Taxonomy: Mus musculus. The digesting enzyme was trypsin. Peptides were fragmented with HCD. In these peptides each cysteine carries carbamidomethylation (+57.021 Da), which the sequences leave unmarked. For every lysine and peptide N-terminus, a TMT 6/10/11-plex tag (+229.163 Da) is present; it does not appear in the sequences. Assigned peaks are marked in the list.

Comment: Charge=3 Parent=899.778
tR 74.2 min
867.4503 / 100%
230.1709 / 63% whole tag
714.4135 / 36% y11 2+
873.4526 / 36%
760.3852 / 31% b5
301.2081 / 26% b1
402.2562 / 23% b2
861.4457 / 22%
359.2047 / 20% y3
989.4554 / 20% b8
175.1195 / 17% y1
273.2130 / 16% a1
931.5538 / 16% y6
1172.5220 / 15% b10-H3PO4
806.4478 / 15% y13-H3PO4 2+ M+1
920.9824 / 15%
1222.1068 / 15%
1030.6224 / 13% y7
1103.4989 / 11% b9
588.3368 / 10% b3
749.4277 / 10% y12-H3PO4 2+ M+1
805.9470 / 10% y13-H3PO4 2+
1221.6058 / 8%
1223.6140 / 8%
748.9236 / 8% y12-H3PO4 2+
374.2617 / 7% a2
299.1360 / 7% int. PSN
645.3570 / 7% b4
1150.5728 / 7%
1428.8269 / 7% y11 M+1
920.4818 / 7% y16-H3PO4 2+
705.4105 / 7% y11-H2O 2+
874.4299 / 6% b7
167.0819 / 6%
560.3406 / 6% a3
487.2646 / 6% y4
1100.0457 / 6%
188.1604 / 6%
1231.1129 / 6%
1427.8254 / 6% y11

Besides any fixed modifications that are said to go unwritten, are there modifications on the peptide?
Yes, the peptide is modified: phosphorylation on S10.

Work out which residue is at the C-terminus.
It is arginine (R).

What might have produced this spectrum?
ATWGDGGDNS[+79.9663]PSNVVSKQPSR, 0.98

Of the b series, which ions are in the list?
b1, b2, b3, b4, b5, b7, b8 and b9.

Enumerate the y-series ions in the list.
y1, y3, y4, y6, y7 and y11.

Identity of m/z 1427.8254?
m/z 1427.8254 corresponds to y11, i.e. the last 11 residues (PSNVVSKQPSR), charge 1+.